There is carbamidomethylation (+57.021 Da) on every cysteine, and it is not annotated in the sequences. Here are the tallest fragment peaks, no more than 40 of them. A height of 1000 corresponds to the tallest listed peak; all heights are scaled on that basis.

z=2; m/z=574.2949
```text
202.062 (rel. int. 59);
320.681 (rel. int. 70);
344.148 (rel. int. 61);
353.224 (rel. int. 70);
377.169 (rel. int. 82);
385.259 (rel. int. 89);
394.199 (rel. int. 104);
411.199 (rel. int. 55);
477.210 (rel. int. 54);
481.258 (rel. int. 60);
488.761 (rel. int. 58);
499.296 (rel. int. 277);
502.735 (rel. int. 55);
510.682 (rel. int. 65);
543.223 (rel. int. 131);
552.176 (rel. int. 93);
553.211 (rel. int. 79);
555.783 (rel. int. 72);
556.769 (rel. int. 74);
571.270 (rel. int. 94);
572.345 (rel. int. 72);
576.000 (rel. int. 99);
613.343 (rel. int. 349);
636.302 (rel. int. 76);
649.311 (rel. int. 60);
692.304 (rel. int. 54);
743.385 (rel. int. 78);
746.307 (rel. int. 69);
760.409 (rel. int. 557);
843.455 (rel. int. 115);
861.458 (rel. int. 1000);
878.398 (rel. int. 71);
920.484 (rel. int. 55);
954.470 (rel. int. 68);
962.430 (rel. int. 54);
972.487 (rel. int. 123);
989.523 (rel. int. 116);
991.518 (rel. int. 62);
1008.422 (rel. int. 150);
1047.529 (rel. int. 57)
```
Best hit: ASQTFNNPLR (confidence 99%)
Modified residues: none; Formula: C49H78N16O16; Precursor mass error: -2.5 ppm; Intensity explained: 57%; Backbone bonds with an ion: 6 of 9; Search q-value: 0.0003; Protein match: Dynein axonemal intermediate chain 1 (Dnai1, Q8C0M8); Position in protein: 199-208; Protein's organism: Mus musculus; Neutral mass: 1146.575 Da
Fragment ions:
```text
202.062 (rel. int. 59) ?;
320.681 (rel. int. 70) ?;
344.148 (rel. int. 61) ?;
353.224 (rel. int. 70) ?;
377.169 (rel. int. 82) ?;
385.259 (rel. int. 89) y3;
394.199 (rel. int. 104) ?;
411.199 (rel. int. 55) ?;
477.210 (rel. int. 54) internal-TFNN;
481.258 (rel. int. 60) ?;
488.761 (rel. int. 58) ?;
499.296 (rel. int. 277) y4;
502.735 (rel. int. 55) ?;
510.682 (rel. int. 65) ?;
543.223 (rel. int. 131) ?;
552.176 (rel. int. 93) ?;
553.211 (rel. int. 79) ?;
555.783 (rel. int. 72) ?;
556.769 (rel. int. 74) ?;
571.270 (rel. int. 94) ?;
572.345 (rel. int. 72) ?;
576.000 (rel. int. 99) ?;
613.343 (rel. int. 349) y5;
636.302 (rel. int. 76) ?;
649.311 (rel. int. 60) ?;
692.304 (rel. int. 54) ?;
743.385 (rel. int. 78) y6-NH3;
746.307 (rel. int. 69) b7-NH3;
760.409 (rel. int. 557) y6;
843.455 (rel. int. 115) y7-H2O;
861.458 (rel. int. 1000) y7;
878.398 (rel. int. 71) ?;
920.484 (rel. int. 55) ?;
954.470 (rel. int. 68) ?;
962.430 (rel. int. 54) ?;
972.487 (rel. int. 123) y8-NH3;
989.523 (rel. int. 116) y8;
991.518 (rel. int. 62) ?;
1008.422 (rel. int. 150) ?;
1047.529 (rel. int. 57) ?
```

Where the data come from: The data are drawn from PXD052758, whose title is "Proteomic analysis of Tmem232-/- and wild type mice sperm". The material is from Mus musculus. Experimental condition: material: sperm from caudal epididymis; time: 8 weeks old; multiplexed genotypes: Tmem232 knockout and wild type. The peptides result from digestion with trypsin. Instrument for these spectra: timsTOF Pro. Fragment m/z values are singly charged equivalents where a charge could be assigned, and as recorded otherwise.